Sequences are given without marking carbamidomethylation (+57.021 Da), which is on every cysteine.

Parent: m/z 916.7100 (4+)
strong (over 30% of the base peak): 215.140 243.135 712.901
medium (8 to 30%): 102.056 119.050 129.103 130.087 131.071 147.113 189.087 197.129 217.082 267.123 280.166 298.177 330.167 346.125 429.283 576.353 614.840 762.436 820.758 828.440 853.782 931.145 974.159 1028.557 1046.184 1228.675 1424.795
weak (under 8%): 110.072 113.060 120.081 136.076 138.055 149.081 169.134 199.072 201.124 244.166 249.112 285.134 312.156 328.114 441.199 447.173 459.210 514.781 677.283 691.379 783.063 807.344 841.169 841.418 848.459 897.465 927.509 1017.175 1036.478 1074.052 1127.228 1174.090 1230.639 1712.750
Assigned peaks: 147.113 y1; 429.283 y4; 576.353 y5; 691.379 y6; 828.440 y7; 927.509 y8; 1028.557 y9; 514.781 y9^2+; 1228.675 y11; 614.840 y11^2+; 1424.795 y13; 712.901 y13^2+; 762.436 y14^2+; 848.459 y16^2+; 1074.052 y20^2+; 1174.090 y22^2+; 783.063 y22^3+; 1230.639 y23^2+; 820.758 y23^3+; 853.782 y24^3+; 129.103 y1-H2O; 130.087 y1-NH3; 280.166 y5-NH3^2+; 298.177 int PVT; 312.156 int DVP; 328.114 int ESE-H2O; 330.167 int LES; 346.125 int ESE; 447.173 int SEET; 459.210 int LESE; 102.056 imm(E); 110.072 imm(H); 120.081 imm(F)
Leading candidate: LRLESEETM(+15.99)VLEAHDAQGDVPVTVTVHDFPGKK - 90%
Calculated monoisotopic mass: 3662.8250 Da
Bond coverage: 15 of 32
Source protein: Complement C3 (C3, P01024)
Residues: 34-66
Taxon: Homo sapiens
Precursor neutral mass: 3662.811 Da
Residues the ladder does not order: L1-M9, E12-A13, H14-Q17, G18-D19, P21-V22, T23-V24, P30-K32

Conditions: Organism(s): Homo sapiens. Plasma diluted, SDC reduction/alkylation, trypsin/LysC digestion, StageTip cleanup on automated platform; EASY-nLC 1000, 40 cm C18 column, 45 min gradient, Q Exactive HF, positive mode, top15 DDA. Experimental condition: material: blood plasma; clinical group: obesity; extract: undepleted plasma digest. Fragmentation was carried out by HCD.